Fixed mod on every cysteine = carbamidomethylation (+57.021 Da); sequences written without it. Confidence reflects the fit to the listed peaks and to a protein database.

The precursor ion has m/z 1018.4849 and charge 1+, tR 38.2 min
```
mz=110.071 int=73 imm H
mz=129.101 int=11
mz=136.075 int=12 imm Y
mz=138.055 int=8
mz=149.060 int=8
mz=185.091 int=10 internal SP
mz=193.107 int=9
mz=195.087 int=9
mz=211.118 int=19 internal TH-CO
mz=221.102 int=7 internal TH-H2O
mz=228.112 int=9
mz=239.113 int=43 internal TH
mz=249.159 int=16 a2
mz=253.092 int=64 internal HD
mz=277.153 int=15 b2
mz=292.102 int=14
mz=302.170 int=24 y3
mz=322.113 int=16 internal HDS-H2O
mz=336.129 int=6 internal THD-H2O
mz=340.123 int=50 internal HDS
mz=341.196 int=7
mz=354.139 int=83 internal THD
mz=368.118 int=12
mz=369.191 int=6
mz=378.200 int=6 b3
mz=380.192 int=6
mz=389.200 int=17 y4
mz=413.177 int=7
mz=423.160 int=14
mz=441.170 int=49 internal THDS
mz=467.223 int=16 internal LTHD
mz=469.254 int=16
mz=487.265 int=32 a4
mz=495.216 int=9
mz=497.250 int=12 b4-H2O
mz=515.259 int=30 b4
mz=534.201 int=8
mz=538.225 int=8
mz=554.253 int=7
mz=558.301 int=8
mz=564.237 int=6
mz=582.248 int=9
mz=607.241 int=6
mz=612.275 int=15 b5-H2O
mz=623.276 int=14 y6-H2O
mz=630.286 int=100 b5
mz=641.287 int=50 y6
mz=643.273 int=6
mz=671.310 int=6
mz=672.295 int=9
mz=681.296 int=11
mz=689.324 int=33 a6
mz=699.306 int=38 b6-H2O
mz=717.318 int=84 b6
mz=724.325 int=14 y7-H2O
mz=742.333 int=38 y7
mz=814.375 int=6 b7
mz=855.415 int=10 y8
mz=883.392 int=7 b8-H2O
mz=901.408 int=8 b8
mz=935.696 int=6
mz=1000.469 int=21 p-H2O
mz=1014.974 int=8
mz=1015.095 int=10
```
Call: YLTHDSPSV [firm, 99%]
Mods: none | Molecular formula: C45H67N11O16 | Monoisotopic mass: 1017.4767 Da | Mass error: +0.9 ppm | Intensity explained: 80% | Bond coverage: 8 of 8 | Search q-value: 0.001 | Neutral mass: 1017.478 Da | Order not fixed by the main ion series: none

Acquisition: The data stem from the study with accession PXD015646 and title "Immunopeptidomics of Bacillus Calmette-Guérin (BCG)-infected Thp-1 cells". These are peptides measured without any protease digest. Measured on Orbitrap Fusion Lumos.